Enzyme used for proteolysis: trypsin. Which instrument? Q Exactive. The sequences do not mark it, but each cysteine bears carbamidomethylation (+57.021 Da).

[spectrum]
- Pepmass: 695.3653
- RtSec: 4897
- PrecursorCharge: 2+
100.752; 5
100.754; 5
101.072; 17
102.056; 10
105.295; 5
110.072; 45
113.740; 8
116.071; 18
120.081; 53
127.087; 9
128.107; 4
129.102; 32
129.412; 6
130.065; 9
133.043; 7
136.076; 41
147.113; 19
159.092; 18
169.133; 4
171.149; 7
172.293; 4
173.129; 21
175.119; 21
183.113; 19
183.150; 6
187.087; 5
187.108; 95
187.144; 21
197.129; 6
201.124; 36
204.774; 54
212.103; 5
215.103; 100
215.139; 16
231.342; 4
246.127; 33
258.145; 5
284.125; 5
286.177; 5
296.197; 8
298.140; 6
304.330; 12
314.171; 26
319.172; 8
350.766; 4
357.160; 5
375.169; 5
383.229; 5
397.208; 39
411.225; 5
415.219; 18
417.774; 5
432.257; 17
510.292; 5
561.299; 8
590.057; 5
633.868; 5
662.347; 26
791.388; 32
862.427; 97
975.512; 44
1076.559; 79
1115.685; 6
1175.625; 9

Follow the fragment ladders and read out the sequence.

The uncharged mass of the precursor at m/z 695.3653 (2+) is 1388.716 Da.

y-ion ladder, read starting at the C-terminus, from H2O plus a proton (19.018):
y1 175.119: +156.101 = R
y3 319.172: +144.053 = a mass that would fit G + S
y4 432.257: +113.085 = L/I
y5 561.299: +129.042 = E
y6 662.347: +101.048 = T
y7 791.388: +129.041 = E
y8 862.427: +71.039 = A
y9 975.512: +113.085 = L/I
y10 1076.559: +101.047 = T
y11 1175.625: +99.066 = V
What is left from the last y ion to MH+: 214.10 = a mass that would fit D + V

b ions in order from the N-terminus, measured from a proton (1.007):
b2 215.103: +214.096 = a mass that would fit D + V
b3 314.171: +99.068 = V
b4 415.219: +101.048 = T

What the steps support is [214.096 Da]VTLAETEL[144.053 Da]R; they leave the rest open. I and L are not distinguished.

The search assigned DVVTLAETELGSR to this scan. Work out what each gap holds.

214.096 = DV (calculated 214.095)
144.053 = GS (calculated 144.053)
Total: 1388.715 Da calculated, 1388.716 Da from the precursor.

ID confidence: confident
Ion assignments: 215.103 b2; 862.427 y8; 187.108 a2; 1076.559 y10; 975.512 y9; 397.208 b4-H2O; 201.124 internal-VT; 791.388 y7; 314.171 b3; 662.347 y6; 187.144 internal-TL-CO; 173.129 internal-VT-CO; 175.119 y1; 183.113 internal-VT-H2O; 415.219 b4; 432.257 y4; 215.139 internal-TL; 102.056 imm(E); 1175.625 y11; 319.172 y3; 561.299 y5; 197.129 internal-TL-H2O; 510.292 b5-H2O; 286.177 a3; 258.145 internal-LGS